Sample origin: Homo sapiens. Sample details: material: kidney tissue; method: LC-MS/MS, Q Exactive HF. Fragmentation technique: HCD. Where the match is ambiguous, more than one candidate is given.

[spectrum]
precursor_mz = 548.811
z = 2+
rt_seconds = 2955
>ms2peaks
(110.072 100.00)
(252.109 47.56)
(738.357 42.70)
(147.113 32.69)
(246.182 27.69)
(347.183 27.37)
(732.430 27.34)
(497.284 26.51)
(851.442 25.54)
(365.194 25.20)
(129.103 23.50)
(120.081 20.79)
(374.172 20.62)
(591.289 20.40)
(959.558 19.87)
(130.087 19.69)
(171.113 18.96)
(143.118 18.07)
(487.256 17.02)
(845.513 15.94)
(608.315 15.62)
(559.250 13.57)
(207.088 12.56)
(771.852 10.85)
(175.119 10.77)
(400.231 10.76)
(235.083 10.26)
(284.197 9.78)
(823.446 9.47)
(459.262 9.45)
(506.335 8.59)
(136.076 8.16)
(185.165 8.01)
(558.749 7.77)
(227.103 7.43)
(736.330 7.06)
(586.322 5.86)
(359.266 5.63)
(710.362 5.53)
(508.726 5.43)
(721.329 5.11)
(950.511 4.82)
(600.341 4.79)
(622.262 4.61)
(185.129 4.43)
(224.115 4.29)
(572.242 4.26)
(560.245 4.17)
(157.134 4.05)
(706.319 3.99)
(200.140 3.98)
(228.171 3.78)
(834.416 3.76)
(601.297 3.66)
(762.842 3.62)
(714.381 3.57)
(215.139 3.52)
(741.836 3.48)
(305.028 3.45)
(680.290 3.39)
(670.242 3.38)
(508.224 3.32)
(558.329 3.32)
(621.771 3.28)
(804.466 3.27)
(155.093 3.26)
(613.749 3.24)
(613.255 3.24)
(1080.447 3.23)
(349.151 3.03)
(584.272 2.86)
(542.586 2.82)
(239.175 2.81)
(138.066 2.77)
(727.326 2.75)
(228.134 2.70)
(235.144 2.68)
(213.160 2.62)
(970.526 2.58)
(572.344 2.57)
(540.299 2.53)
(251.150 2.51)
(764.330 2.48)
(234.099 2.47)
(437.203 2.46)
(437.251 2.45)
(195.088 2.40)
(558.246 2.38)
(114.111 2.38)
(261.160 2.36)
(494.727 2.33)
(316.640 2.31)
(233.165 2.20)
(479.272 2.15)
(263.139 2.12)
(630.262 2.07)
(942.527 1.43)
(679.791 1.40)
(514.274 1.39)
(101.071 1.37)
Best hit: HNLPEFIVK, 0.99
Modified residues: none | Calculated monoisotopic mass: 1095.6077 Da | Explained intensity: 65% | Bond coverage: 7 of 8 | Measured neutral mass: 1095.607 Da
Ions assigned: 110.072 is immonium H, 120.081 is immonium F, 129.103 is y1-H2O, 130.087 is y1-NH3, 147.113 is y1, 185.165 is internal IV-CO, 200.140 is internal NL-CO, 213.160 is internal IV, 224.115 is a2, 227.103 is internal PE, 228.134 is internal NL, 228.171 is y2-H2O, 233.165 is internal FI-CO, 234.099 is b2-H2O, 235.083 is b2-NH3, 246.182 is y2, 252.109 is b2, 261.160 is internal FI, 347.183 is b3-H2O, 359.266 is y3, 365.194 is b3, 374.172 is internal PEF, 487.256 is internal LPEF, 506.335 is y4, 540.299 is precursor-NH3++, 586.322 is internal PEFIV, 591.289 is b5, 710.362 is a6, 721.329 is b6-NH3, 732.430 is y6, 738.357 is b6, 823.446 is a7, 834.416 is b7-NH3, 845.513 is y7, 851.442 is b7, 942.527 is y8-NH3, 950.511 is b8, 959.558 is y8